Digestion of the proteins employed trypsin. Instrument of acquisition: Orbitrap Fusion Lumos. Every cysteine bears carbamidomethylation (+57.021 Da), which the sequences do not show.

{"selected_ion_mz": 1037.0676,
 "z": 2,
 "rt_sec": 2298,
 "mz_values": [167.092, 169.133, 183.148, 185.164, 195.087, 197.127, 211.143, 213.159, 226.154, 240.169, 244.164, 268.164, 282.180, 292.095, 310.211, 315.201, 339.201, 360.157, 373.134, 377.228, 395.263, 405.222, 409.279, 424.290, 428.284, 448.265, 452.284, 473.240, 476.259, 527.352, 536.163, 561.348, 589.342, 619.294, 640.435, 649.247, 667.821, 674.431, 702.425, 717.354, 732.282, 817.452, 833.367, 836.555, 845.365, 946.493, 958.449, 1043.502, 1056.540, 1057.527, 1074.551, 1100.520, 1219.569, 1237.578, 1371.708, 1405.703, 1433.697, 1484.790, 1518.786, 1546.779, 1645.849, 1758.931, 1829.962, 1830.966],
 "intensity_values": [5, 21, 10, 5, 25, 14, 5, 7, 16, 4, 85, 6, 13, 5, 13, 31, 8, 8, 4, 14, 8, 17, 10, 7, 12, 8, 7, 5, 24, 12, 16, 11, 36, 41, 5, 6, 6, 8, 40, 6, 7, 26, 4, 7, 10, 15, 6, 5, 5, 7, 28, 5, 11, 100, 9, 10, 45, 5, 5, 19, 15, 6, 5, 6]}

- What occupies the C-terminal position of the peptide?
  K, lysine.

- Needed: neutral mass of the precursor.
  First m/z − 1.00728, then × 2: 2072.121 Da.

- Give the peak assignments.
  1237.578 → b11
244.164 → y2
1433.697 → b13
619.294 → b11^2
702.425 → b7
589.342 → b6
315.201 → y3
1074.551 → b10
817.452 → b8
195.087 → b2
476.259 → b5
169.133 → int PV-28
1546.779 → b14
405.222 → b4
536.163 → int DEQM[Dioxidation]
226.154 → y2-18
1645.849 → b15
946.493 → b9
377.228 → a4
197.127 → int PV
310.211 → int PVI
282.180 → int PIA
428.284 → y4
527.352 → y5
561.348 → a6
1219.569 → b11-18
409.279 → int PVIV
1405.703 → a13
183.148 → int PI-28
1371.708 → y12
395.263 → int PIAL
674.431 → a7
339.201 → int GPIA
448.265 → a5
360.157 → int M[Dioxidation]PV
836.555 → y8
213.159 → int VI
1057.527 → b10-17
1830.966 → b17 iso1
268.164 → int GPI
717.354 → b13^2
667.821 → b12^2
1758.931 → b16
640.435 → y6
1518.786 → a14
1484.790 → y13
167.092 → a2
1829.962 → b17
473.240 → int M[Dioxidation]PVI
211.143 → int PI
1056.540 → b10-18
185.164 → int VI-28
292.095 → int QM[Dioxidation]
373.134 → int DEQ

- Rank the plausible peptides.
  HGPIALIDEQM[Dioxidation]PVIVIAPK, fairly confident, 90%

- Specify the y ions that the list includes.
  y2, y3, y4, y5, y6, y8, y12 and y13.

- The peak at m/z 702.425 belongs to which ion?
  What appears at m/z 702.425 is b7, namely the first 7 residues (HGPIALI), charge 1+.

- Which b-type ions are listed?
  b2, b4, b5, b6, b7, b8, b9, b10, b11, b12, b13, b14, b15, b16 and b17.